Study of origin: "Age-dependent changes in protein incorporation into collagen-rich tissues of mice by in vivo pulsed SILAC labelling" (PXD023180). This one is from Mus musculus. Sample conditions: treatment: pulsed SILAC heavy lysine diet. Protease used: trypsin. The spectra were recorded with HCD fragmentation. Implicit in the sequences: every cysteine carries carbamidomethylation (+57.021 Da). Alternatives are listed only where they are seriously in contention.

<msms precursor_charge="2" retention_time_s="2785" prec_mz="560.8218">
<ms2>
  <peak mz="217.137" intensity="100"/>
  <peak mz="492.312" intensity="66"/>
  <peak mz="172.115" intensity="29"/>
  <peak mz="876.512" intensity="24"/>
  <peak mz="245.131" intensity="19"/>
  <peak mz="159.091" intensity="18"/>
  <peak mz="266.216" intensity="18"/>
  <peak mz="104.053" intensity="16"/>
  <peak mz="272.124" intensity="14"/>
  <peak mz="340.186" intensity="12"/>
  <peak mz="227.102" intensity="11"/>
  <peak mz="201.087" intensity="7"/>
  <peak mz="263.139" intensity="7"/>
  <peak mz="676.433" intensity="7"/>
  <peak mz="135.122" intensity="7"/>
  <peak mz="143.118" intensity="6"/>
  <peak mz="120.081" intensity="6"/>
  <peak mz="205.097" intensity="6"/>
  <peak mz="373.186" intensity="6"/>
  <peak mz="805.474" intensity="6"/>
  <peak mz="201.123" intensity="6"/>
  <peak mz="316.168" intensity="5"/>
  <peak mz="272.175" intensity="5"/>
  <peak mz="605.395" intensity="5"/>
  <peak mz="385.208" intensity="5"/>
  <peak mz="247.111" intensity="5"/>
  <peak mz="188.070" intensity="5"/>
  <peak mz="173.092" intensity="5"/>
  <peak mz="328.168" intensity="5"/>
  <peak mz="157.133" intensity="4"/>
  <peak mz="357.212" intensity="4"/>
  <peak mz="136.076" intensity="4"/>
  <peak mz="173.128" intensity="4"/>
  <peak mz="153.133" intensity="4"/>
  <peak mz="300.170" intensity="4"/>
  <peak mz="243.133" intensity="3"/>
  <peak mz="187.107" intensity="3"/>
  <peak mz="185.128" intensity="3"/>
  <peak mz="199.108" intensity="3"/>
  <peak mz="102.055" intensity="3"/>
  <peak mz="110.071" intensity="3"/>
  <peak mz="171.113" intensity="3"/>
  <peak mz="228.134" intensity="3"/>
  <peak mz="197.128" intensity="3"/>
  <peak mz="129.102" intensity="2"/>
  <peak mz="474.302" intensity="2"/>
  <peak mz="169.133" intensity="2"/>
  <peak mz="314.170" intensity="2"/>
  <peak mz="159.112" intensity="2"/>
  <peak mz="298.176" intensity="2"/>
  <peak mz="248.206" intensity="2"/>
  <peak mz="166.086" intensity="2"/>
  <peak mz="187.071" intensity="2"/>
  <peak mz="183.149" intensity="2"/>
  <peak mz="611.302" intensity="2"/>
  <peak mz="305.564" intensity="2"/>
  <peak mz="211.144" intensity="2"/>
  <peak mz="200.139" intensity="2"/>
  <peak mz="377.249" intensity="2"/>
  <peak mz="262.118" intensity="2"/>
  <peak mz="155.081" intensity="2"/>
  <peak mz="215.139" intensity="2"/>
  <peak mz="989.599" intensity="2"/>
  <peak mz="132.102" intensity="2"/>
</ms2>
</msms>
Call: MIAEAIPELK[+6.0201] (confidence 99%)
Modifications: a heavy SILAC label on K10
Formula: C44[13C]6H87N11O15S
Explained intensity: 70%
Cleavages seen: 8 of 9
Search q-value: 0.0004
Source protein: Malate dehydrogenase, mitochondrial (Mdh2, P08249)
Taxon: Mus musculus
Measured neutral mass: 1119.629 Da
Stretches of unproven order: P7-E8
Assigned peaks: 102.055: imm(E); 104.053: imm(M); 135.122: y1-H2O; 153.133: y1; 157.133: int IA-CO; 173.092: int AE-CO; 183.149: int IP-CO; 185.128: int IA; 199.108: int PE-CO; 201.087: int AE; 211.144: int IP; 215.139: int EL-CO; 217.137: a2; 227.102: int PE; 243.133: int EL; 245.131: b2; 248.206: y2-H2O; 266.216: y2; 272.124: int AEA; 314.170: int IAE; 316.168: b3; 340.186: int IPE; 377.249: y3-H2O; 385.208: int IAEA; 474.302: y4-H2O; 492.312: y4; 605.395: y5; 676.433: y6; 805.474: y7; 876.512: y8; 989.599: y9